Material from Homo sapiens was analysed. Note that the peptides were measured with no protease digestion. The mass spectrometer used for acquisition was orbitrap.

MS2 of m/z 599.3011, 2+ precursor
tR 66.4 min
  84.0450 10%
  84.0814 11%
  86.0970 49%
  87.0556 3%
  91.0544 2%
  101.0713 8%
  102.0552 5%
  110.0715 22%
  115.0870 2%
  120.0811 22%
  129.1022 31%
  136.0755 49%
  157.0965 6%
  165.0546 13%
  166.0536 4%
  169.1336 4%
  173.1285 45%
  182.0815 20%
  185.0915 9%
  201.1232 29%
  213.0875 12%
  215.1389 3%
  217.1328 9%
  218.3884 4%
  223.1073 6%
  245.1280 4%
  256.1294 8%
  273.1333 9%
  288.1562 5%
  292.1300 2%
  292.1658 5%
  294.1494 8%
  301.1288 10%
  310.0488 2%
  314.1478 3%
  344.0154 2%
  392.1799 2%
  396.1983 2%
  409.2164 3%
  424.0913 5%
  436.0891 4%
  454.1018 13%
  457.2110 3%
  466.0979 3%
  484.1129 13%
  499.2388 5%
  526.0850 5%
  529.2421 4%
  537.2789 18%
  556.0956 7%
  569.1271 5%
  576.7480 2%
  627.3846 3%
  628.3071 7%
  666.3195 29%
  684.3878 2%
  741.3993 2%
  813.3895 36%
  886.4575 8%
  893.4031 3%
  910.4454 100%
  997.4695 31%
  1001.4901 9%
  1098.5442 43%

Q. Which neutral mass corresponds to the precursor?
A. 1196.588 Da, i.e. (m/z − 1.00728) × 2.

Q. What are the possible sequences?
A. SLSPFEQRAY
Estimated probability: 99%
Not ruled out: none close

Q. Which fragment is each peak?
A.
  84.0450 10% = Imm-E-H2O
  84.0814 11% = ?
  86.0970 49% = Imm-L/I
  87.0556 3% = ?
  91.0544 2% = ?
  101.0713 8% = Imm-Q
  102.0552 5% = Imm-E
  110.0715 22% = ?
  115.0870 2% = ?
  120.0811 22% = Imm-F
  129.1022 31% = ?
  136.0755 49% = Imm-Y
  157.0965 6% = internal SP-CO
  165.0546 13% = ?
  166.0536 4% = ?
  169.1336 4% = ?
  173.1285 45% = a2
  182.0815 20% = y1
  185.0915 9% = internal SP
  201.1232 29% = b2
  213.0875 12% = ?
  215.1389 3% = ?
  217.1328 9% = internal PF-CO
  218.3884 4% = ?
  223.1073 6% = ?
  245.1280 4% = internal PF
  256.1294 8% = ?
  273.1333 9% = ?
  288.1562 5% = b3
  292.1300 2% = ?
  292.1658 5% = ?
  294.1494 8% = ?
  301.1288 10% = ?
  310.0488 2% = ?
  314.1478 3% = ?
  344.0154 2% = ?
  392.1799 2% = ?
  396.1983 2% = ?
  409.2164 3% = y3
  424.0913 5% = ?
  436.0891 4% = ?
  454.1018 13% = ?
  457.2110 3% = ?
  466.0979 3% = ?
  484.1129 13% = ?
  499.2388 5% = y8(2+)
  526.0850 5% = ?
  529.2421 4% = ?
  537.2789 18% = y4
  556.0956 7% = ?
  569.1271 5% = ?
  576.7480 2% = ?
  627.3846 3% = ?
  628.3071 7% = ?
  666.3195 29% = y5
  684.3878 2% = ?
  741.3993 2% = ?
  813.3895 36% = y6
  886.4575 8% = ?
  893.4031 3% = y7-NH3
  910.4454 100% = y7
  997.4695 31% = y8
  1001.4901 9% = ?
  1098.5442 43% = ?

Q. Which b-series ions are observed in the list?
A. b2 and b3.

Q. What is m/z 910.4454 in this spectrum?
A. It is y7 at m/z 910.4454: the last 7 residues (PFEQRAY), charge 1+.